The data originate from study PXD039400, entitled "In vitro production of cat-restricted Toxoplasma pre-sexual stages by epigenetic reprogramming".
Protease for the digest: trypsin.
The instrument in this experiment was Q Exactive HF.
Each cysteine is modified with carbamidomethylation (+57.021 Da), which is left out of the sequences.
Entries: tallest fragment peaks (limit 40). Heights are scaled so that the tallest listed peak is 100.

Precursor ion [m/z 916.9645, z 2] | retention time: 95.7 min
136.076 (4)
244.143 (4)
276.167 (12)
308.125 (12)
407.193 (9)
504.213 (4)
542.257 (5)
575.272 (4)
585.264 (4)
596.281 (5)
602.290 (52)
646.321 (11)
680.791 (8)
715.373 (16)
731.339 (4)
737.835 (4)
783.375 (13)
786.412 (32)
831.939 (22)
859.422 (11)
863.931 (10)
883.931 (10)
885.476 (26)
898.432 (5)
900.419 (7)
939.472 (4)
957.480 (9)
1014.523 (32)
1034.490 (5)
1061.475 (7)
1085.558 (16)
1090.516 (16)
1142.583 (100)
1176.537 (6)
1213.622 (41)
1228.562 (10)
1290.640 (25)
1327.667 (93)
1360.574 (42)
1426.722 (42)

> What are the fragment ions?
276.167 y2, 602.290 y6, 715.373 y7, 786.412 y8, 885.476 y9, 1014.523 y10, 1085.558 y11, 1142.583 y12, 1213.622 y13, 1327.667 y14, 1426.722 y15, 308.125 b3, 407.193 b4, 585.264 y6-NH3, 731.339 b8-NH3, 136.076 immonium Y

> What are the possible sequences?
SGYVVNAGAEVALPGGDTR (prob. 0.99)
Probably co-isolated: MDKEETKDWILPSDYDHAEAEAR [z=3] - 504.213 b4, 646.321 y6, 783.375 y7, 1360.574 y12